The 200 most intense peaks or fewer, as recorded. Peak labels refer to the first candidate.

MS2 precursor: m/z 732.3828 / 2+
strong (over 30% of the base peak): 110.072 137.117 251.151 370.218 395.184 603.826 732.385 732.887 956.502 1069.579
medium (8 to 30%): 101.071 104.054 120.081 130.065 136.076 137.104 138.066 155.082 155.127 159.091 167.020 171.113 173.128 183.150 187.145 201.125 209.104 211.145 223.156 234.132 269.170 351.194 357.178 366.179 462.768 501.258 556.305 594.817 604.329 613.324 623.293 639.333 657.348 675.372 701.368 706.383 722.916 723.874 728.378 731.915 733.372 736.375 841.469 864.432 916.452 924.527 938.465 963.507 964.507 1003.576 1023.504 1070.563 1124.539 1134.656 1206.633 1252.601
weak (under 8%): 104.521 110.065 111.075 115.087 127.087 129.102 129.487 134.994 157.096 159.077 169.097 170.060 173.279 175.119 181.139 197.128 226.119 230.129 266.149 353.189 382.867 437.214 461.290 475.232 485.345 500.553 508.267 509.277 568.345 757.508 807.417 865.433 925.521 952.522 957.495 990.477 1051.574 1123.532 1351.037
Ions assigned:
155.127 → y1 +K(+8.01)
269.170 → y2 +N
370.218 → y3 +T
501.258 → y4 +M
657.348 → y6 +GV
728.378 → y7 +A
841.469 → y8 +I
956.502 → y9 +D
1069.579 → y10 +L
1206.633 → y11 +H
603.826 → y11^2
639.333 → y12^2 +A
395.184 → b3 +WAH
508.267 → b4 +L
623.293 → b5 +D
736.375 → b6 +I
807.417 → b7 +A
864.432 → b8 +G
963.507 → b9 +V
137.117 → y1-H2O
353.189 → y3-NH3
1051.574 → y10-H2O
594.817 → y11-H2O^2
230.129 → a2
723.874 → prec-NH3^2
732.385 → prec^2
129.102 → internal-GV-CO
157.096 → internal-GV
209.104 → internal-AH
223.156 → internal-HL-CO
251.151 → internal-HL
357.178 → internal-DIAG
366.179 → internal-HLD
437.214 → internal-AHLD
104.054 → imm M
110.072 → imm H
159.091 → imm W
111.075 → imm H iso1
604.329 → y11^2 iso1
732.887 → prec^2 iso1
865.433 → b8 iso1
964.507 → b9 iso1
Candidates, best first:
#1 WAHLDIAGVMTNK(+8.01) (confidence 99%)
Calculated monoisotopic mass: 1462.7482 Da | Precursor error: +1.9 ppm | Share of listed intensity explained: 61% | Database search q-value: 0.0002 | Measured neutral mass: 1462.751 Da

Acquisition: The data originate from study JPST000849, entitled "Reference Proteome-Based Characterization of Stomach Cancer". This sample is of Homo sapiens origin. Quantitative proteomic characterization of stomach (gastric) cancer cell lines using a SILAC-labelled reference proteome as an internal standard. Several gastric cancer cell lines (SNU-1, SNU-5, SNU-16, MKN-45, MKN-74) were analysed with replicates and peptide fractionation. The sample: strain: SNU-1; material: cells; health: stomach cancer; fraction: fraction 7. Proteins were cut into peptides with trypsin. Instrument used: Q Exactive. Fragmentation used: HCD.